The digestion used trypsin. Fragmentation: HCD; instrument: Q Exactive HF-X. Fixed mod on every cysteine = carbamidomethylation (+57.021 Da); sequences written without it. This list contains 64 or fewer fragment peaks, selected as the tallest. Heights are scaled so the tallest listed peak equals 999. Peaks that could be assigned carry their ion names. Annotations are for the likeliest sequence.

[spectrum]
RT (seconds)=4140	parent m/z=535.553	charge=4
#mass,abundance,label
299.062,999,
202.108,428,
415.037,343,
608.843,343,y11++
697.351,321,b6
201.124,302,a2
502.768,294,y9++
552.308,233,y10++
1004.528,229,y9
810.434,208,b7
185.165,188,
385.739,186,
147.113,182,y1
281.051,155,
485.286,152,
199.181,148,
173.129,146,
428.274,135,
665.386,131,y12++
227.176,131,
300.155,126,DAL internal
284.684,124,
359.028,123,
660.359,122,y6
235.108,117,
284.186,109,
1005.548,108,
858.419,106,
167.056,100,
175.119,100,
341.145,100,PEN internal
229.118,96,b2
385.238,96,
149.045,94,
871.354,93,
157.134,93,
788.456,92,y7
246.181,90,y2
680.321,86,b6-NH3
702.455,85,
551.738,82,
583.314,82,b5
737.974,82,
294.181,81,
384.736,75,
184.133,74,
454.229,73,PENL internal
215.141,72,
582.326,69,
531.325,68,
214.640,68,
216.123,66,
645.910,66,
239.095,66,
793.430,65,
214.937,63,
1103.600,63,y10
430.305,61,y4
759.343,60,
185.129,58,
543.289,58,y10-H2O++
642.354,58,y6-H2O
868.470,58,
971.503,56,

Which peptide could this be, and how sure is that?
DLKPENLLLVSEKDDALVK
Estimated probability: 99%